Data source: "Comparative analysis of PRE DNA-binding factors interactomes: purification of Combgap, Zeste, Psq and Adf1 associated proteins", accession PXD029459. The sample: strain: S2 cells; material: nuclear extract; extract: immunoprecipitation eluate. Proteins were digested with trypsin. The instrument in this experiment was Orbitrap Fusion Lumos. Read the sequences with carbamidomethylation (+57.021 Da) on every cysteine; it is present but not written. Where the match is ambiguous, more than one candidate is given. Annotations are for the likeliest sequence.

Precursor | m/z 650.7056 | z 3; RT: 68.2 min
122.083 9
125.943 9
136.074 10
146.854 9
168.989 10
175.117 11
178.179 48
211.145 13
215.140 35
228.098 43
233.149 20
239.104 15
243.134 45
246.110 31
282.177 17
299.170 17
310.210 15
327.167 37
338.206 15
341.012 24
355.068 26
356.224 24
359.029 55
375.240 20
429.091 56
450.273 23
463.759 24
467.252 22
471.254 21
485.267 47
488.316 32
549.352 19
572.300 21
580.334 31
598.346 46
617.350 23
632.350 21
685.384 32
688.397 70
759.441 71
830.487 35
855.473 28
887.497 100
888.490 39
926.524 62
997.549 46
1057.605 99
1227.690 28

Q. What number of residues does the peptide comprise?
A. It has 21 residues.

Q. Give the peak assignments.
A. 175.12 -> y1, 375.24 -> y3, 488.32 -> y4, 617.35 -> y5, 688.40 -> y6, 759.44 -> y7, 830.49 -> y8, 887.50 -> y9, 1057.61 -> y11, 1227.69 -> y13, 246.11 -> b3, 228.10 -> b3-H2O, 327.17 -> b4-H2O, 299.17 -> internal GLGA, 450.27 -> internal PAPLA

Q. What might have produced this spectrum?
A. SGTVPAPLAVGLGAAAELSLR [99%]